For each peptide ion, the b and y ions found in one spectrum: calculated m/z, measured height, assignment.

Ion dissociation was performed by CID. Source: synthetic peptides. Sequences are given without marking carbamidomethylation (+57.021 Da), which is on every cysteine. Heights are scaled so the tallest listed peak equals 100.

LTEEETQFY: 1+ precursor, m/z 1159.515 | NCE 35
(329.150 1) (y2)
(344.182 1) (b3)
(457.208 2) (y3)
(473.224 5) (b4)
(558.256 5) (y4)
(602.267 14) (b5)
(687.298 3) (y5)
(703.314 13) (b6)
(816.341 3) (y6)
(831.373 72) (b7)
(945.384 3) (y7)
(978.441 100) (b8)
(1046.431 1) (y8)

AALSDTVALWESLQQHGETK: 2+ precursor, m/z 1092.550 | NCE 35
(343.198 1) (b4)
(377.203 2) (y3)
(434.225 12) (y4)
(458.225 3) (b5)
(559.272 5) (b6)
(571.283 19) (y5)
(658.341 8) (b7)
(699.342 13) (y6)
(728.365 4) (y12++)
(729.378 16) (b8)
(763.884 4) (y13++)
(813.418 6) (y14++)
(827.401 19) (y7)
(842.462 14) (b9)
(863.942 25) (y15++)
(904.452 1) (b17++)
(921.455 8) (y16++)
(940.485 18) (y8)
(964.971 21) (y17++)
(968.974 23) (b18++)
(1019.497 7) (b19++)
(1021.513 17) (y18++)
(1027.517 57) (y9)
(1028.541 46) (b10)
(1156.559 57) (y10)
(1157.584 39) (b11)
(1244.616 3) (b12)
(1342.639 100) (y11)
(1357.700 3) (b13)
(1455.723 44) (y12)
(1485.758 3) (b14)
(1526.760 54) (y13)
(1613.817 4) (b15)
(1625.828 8) (y14)
(1726.876 4) (y15)
(1750.876 11) (b16)
(1807.897 2) (b17)
(1841.903 1) (y16)
(1928.935 1) (y17)
(1936.940 11) (b18)

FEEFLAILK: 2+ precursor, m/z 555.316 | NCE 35
(260.197 8) (y2)
(277.118 37) (b2)
(279.205 1) (y5++)
(373.281 6) (y3)
(406.161 10) (b3)
(417.260 1) (y7++)
(444.318 12) (y4)
(481.781 2) (y8++)
(666.313 5) (b5)
(704.471 24) (y6)
(737.350 5) (b6)
(833.513 100) (y7)
(850.435 9) (b7)
(962.556 6) (y8)
(963.519 7) (b8)